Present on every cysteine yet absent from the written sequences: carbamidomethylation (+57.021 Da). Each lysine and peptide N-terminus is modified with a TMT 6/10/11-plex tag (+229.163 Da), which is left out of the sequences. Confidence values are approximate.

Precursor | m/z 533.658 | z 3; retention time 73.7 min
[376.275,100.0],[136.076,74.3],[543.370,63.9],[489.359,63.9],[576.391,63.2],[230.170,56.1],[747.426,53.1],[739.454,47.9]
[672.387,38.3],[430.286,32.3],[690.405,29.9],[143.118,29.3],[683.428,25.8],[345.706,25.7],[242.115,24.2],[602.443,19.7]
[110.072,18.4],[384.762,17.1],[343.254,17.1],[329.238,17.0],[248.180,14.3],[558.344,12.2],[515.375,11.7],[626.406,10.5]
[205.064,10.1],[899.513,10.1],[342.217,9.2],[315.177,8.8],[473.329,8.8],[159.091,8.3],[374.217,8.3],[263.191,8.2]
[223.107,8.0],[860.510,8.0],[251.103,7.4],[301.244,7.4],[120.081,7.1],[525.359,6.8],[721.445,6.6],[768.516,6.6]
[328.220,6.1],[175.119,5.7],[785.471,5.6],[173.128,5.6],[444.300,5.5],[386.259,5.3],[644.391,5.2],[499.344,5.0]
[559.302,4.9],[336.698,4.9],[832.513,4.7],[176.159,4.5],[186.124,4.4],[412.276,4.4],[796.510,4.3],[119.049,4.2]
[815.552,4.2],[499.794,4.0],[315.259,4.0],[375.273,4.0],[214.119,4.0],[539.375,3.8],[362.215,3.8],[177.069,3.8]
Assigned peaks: y1 = 376.275; y2 = 489.359; y3 = 576.391; y4 = 739.454; b1 = 329.238; b2 = 430.286; b3 = 543.370; b4 = 690.405; b5 = 747.426; b6 = 860.510; y4-H2O = 721.445; b2-H2O = 412.276; b3-H2O = 525.359; b4-CH4SO = 626.406; b5-CH4SO = 683.428; b6-CH4SO = 796.510; a1 = 301.244; a3 = 515.375; a6 = 832.513; internal M(+15.99)G-CO = 177.069; internal M(+15.99)G = 205.064; internal YS-CO = 223.107; internal YS = 251.103; immonium Y = 136.076; intact tag = 230.170
Putative IDs: {"VTIM(+15.99)GIYSIK": 0.99}
PTMs: oxidation on M4 | Calculated monoisotopic mass: 1597.9519 Da | Share of listed intensity explained: 65% | Bond coverage: 9 of 9 | Protein match: DNA replication licensing factor MCM5 (Mcm5, P49718) | Location: 263-272 | Species: Mus musculus

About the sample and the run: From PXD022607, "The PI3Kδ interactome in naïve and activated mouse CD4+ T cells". Sample organism: Mus musculus. Experimental condition: material: CD4+ T cell blasts; extract: streptavidin affinity purification; mixed: p110δ-AviTag vs control pull-down, unstimulated vs TCR-stimulated. The protease used was trypsin. The instrument in this experiment was Q Exactive Plus; ions were fragmented by HCD.